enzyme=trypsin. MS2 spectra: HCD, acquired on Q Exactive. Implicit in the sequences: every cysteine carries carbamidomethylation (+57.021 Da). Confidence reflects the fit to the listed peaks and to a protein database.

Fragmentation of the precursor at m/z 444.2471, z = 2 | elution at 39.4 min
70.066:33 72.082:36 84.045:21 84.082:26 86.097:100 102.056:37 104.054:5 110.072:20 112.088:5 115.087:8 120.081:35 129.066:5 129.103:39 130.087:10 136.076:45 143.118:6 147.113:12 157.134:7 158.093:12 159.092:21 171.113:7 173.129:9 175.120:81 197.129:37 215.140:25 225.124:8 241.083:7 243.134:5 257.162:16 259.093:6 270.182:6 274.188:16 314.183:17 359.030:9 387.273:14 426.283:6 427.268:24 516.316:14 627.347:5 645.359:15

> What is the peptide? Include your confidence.
ELEELVR [0.90]; alternatively ELEEIVR [0.10]
The I/L forms fit the peaks equally well.

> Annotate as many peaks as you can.
72.082 -> imm V, 84.045 -> imm E-H2O, 86.097 -> imm L/I, 102.056 -> a1, 112.088 -> imm R-NH3, 158.093 -> y1-NH3, 175.120 -> y1, 215.140 -> a2, 225.124 -> b2-H2O, 241.083 -> int. EE-H2O, 243.134 -> b2, 257.162 -> y2-NH3, 259.093 -> int. EE, 274.188 -> y2, 387.273 -> y3, 516.316 -> y4, 627.347 -> y5-H2O, 645.359 -> y5

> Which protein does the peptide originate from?
Peptidyl-prolyl cis-trans isomerase ppiD (psrA, Q1Q5X6, Kuenenia stuttgartiensis), residues 284 to 290 (shared; other genes: 1).

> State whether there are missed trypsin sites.
Missed cleavages: none.

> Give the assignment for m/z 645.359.
Peak m/z 645.359 -> y5: the last 5 residues (EELVR), charge 1+.

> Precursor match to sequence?
The error is +4.1 ppm relative to the theoretical m/z of 444.2453.